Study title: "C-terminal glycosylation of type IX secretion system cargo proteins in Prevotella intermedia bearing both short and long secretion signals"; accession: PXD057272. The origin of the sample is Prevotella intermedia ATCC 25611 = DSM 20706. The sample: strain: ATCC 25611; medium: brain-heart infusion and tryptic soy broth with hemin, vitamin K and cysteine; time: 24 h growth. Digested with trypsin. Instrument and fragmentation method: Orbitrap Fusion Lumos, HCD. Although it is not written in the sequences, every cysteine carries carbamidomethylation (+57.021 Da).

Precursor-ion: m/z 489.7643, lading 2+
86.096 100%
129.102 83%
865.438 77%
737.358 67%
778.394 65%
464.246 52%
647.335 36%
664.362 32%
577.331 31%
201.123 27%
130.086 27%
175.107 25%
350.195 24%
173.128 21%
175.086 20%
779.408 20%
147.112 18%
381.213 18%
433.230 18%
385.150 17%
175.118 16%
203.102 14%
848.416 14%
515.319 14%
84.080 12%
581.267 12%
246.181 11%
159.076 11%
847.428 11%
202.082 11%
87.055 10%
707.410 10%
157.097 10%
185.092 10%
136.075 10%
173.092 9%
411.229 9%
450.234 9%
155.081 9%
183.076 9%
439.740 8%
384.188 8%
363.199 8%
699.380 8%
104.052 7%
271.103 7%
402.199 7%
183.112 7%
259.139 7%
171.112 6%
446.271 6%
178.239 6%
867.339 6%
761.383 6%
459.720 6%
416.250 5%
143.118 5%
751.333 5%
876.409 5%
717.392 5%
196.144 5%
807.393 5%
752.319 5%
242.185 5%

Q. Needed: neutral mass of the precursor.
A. It comes to 977.514 Da, via (m/z − 1.00728) × 2.

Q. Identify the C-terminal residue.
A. Arginine (R)

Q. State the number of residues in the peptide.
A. Peptide length = 9 residues.

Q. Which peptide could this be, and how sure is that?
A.
1. ISNSITTSR [99%]

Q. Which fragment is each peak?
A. 86.10 -> imm. L/I; 87.06 -> imm. N; 173.13 -> a2; 175.11 -> internal TT-CO; 175.12 -> y1; 183.11 -> b2-H2O; 185.09 -> internal TT-H2O; 201.12 -> b2; 202.08 -> internal SN; 203.10 -> internal TT; 363.20 -> y3; 384.19 -> b4-H2O; 402.20 -> b4; 464.25 -> y4; 577.33 -> y5; 647.34 -> y6-NH3; 664.36 -> y6; 761.38 -> y7-NH3; 778.39 -> y7; 847.43 -> y8-H2O; 848.42 -> y8-NH3; 865.44 -> y8

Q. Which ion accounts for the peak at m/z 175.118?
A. At m/z 175.118 the ion is y1, which denotes the last residue (R), charge 1+.